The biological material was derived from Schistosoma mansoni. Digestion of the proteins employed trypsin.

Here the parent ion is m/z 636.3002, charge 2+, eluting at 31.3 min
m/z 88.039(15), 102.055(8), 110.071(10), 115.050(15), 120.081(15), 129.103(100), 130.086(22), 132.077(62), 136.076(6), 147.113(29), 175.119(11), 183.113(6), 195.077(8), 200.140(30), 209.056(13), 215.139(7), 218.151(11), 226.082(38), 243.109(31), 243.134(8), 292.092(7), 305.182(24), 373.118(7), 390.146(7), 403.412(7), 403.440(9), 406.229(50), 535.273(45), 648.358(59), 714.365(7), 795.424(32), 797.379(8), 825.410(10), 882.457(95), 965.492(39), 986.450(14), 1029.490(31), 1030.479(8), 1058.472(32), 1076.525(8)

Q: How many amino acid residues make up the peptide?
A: It contains 11 residues.

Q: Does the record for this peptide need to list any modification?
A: Affirmative: oxidation on M3.

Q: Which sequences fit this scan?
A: NQM[+15.9949]SFIETSAK
Match probability: 0.99
Lower-ranked matches: n/a

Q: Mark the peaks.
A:
mz,ion
102.055,imm E
120.081,imm F
129.103,y1-18
130.086,y1-17
147.113,y1
200.140,y2-18
215.139,int IE-28
218.151,y2
226.082,b2-17
243.109,b2
243.134,int IE
305.182,y3
373.118,b3-17
390.146,b3
406.229,y4
535.273,y5
648.358,y6
795.424,y7
882.457,y8
965.492,y9-64
1029.490,y9